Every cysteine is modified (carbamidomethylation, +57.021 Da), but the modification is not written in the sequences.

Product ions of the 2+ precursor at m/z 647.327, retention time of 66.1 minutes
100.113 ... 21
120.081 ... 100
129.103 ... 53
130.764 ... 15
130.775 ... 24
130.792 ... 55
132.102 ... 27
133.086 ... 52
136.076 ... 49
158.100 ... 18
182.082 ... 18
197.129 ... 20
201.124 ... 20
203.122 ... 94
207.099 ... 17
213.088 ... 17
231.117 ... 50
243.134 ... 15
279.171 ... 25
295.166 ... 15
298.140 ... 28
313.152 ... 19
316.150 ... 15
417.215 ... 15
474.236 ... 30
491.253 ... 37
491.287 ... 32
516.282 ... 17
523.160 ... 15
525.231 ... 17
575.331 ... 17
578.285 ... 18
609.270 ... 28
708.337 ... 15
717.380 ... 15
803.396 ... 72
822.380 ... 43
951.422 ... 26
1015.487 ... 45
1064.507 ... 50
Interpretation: SKFQPQSPDFL
Reliability: very strong, 98%
Mods: none | Elemental formula: C60H88N14O18 | Monoisotopic mass: 1292.6401 Da | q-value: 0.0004 | Protein: Ubiquitin recognition factor in ER-associated degradation protein 1 (UFD1, Q92890) | Measured neutral mass: 1292.639 Da | Residues the ladder does not order: S1-Q6, S7-D9
Matched peaks:
- 120.08: imm F
- 1015.49: b9
- 474.24: b4-NH3
- 132.10: y1
- 279.17: y2
- 313.15: internal-PQS
- 578.29: y5
- 525.23: internal-PQSPD

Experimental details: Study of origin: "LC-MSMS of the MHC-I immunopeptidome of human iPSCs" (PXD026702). Sampled organism(s): Homo sapiens. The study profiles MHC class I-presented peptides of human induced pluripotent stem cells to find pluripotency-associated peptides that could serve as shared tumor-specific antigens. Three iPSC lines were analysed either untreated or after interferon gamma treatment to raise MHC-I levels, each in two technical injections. Protease: none. Instrument: Q Exactive HF.